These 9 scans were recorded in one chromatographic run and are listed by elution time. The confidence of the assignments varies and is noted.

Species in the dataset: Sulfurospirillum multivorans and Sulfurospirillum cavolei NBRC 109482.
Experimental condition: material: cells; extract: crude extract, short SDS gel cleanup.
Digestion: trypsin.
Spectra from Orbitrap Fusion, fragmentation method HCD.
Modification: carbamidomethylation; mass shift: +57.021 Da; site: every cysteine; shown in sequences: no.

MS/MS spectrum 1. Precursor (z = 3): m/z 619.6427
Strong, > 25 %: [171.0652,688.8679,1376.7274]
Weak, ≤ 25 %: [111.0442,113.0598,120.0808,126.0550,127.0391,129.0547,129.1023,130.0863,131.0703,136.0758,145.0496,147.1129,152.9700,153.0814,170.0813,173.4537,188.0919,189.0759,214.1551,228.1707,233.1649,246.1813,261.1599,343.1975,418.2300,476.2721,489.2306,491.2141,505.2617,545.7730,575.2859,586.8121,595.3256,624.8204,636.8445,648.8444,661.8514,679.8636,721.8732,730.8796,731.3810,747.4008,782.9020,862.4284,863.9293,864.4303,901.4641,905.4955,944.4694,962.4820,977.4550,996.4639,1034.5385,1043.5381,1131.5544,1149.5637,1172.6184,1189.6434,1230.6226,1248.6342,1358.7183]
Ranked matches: {"EMFIQSRSLGFGEEVK": "50%"}
Annotation: 147.1129 y1, 246.1813 y2, 864.4303 y15(2+), 1149.5637 b10, 575.2859 b10(2+), 129.1023 y1-H2O, 130.0863 y1-NH3, 228.1707 y2-H2O, 1131.5544 b10-H2O, 120.0808 F immonium

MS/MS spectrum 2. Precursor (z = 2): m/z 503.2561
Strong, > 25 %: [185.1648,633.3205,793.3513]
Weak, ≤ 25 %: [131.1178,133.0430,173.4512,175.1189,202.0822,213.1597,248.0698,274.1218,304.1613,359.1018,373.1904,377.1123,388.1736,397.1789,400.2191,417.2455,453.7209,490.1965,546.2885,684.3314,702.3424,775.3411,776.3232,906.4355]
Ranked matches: {"VICSEIER": "99%"}
Formula: C41H72N12O15S; Theoretical neutral mass: 1004.4961 Da; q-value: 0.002
Annotation: 175.1189 y1, 304.1613 y2, 417.2455 y3, 546.2885 y4, 633.3205 y5, 793.3513 y6, 397.1789 y6(2+), 906.4355 y7, 453.7209 y7(2+), 213.1597 b2, 373.1904 b3, 702.3424 b6, 400.2191 y3-NH3, 775.3411 y6-H2O, 776.3232 y6-NH3, 388.1736 y6-H2O(2+), 684.3314 b6-H2O, 185.1648 a2, 248.0698 CS internal, 274.1218 IC internal, 359.1018 CSE-H2O internal, 377.1123 CSE internal, 490.1965 ICSE internal, 133.0430 C(cam) immonium

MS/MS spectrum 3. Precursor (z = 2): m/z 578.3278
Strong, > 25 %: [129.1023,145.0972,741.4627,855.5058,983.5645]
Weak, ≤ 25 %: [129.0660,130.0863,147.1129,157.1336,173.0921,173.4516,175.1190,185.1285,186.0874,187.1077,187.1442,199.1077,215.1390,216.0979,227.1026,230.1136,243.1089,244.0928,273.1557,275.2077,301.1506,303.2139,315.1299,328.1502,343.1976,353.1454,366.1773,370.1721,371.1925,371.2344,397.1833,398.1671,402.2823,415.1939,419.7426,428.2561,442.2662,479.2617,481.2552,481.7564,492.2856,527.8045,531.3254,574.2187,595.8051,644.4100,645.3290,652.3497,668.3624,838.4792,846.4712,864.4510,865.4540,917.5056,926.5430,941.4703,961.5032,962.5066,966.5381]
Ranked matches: {"ATGKLSNLSHK": "30%"}
Annotation: 147.1129 y1, 926.5430 y8, 983.5645 y9, 492.2856 y9(2+), 173.0921 b2, 230.1136 b3, 129.1023 y1-H2O, 130.0863 y1-NH3, 966.5381 y9-NH3, 145.0972 a2
Looks chimeric with: VKDVPETPSEEMIKK, charge 3, m/z 577.31; its peaks: 275.2077 y2, 343.1976 b3, 442.2662 b4, 668.3624 b6, 864.4510 y7, 961.5032 y8

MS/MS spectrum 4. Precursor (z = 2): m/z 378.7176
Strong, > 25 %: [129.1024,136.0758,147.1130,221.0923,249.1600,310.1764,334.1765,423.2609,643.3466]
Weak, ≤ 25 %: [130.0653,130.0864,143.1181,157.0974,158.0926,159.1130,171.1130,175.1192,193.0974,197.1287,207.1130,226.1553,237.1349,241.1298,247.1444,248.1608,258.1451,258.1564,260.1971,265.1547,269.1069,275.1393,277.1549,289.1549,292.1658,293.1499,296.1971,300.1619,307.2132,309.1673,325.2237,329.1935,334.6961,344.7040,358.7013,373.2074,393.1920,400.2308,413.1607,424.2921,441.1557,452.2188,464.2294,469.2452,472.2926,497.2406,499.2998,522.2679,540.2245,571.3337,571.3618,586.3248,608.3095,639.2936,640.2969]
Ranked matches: no confident match

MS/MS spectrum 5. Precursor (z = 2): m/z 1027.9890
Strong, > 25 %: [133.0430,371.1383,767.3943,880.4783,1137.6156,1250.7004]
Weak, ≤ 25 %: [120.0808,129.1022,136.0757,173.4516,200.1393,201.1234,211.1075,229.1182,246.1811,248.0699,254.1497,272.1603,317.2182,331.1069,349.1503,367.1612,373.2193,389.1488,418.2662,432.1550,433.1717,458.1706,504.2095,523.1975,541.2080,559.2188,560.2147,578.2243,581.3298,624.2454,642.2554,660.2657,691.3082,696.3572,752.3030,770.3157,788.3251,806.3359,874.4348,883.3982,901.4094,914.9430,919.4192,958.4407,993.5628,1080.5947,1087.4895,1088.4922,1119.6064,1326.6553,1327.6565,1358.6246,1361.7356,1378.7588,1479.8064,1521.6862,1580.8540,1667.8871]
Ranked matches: unassigned

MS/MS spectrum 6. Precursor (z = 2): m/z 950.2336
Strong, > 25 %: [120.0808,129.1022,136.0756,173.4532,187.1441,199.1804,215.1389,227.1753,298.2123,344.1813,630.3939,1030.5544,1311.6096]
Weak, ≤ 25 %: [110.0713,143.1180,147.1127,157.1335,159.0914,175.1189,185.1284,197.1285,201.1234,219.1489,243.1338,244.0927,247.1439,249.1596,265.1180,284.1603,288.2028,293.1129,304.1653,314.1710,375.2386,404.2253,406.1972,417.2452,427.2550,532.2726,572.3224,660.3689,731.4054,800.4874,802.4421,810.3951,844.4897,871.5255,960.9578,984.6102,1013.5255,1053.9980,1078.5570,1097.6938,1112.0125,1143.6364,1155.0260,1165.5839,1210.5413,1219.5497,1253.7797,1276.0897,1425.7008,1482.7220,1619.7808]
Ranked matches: unidentified
Seems to contain ions of: ILALESDWSVDHGPYSEFGDLLTQR, charge 3, m/z 950.13; its peaks: 175.1189 y1, 227.1753 b2, 298.2123 b3, 404.2253 y3, 630.3939 y5, 802.4421 y7, 1078.5570 y9, 1165.5839 y10, 1425.7008 y12, 1482.7220 y13, 1619.7808 y14

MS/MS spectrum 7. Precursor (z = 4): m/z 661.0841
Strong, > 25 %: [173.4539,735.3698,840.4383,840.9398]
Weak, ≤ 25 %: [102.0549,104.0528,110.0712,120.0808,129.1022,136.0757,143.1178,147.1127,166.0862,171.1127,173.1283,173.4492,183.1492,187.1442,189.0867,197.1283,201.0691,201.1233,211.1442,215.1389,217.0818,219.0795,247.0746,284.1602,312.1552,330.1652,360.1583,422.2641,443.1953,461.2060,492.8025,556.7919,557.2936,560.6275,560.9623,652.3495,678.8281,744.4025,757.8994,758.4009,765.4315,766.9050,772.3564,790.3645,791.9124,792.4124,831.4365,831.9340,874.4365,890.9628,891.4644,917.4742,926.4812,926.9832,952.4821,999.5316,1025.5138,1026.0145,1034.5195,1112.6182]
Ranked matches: no peptide assigned

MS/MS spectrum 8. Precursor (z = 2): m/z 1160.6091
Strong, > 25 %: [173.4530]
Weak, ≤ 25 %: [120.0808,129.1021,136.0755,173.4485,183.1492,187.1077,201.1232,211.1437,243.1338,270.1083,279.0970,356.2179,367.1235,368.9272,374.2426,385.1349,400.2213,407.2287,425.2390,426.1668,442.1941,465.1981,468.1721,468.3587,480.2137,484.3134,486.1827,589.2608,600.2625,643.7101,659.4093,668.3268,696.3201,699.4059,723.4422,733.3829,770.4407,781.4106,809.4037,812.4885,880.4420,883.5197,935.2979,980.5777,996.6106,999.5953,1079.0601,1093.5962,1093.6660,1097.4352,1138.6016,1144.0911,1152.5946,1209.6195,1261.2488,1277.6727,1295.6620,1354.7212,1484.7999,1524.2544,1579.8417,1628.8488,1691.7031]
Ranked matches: not identified

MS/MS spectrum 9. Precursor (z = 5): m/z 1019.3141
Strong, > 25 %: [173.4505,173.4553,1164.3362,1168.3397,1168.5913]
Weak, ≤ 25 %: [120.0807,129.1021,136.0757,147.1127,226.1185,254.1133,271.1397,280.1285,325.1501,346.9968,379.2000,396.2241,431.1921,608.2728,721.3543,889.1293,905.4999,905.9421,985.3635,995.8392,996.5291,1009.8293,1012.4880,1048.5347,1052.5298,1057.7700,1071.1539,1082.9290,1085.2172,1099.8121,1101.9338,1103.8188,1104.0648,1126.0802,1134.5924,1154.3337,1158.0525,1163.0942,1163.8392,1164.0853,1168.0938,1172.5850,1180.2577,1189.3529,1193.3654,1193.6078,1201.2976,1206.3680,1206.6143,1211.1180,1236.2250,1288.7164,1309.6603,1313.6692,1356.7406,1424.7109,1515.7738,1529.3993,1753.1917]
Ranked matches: no reliable match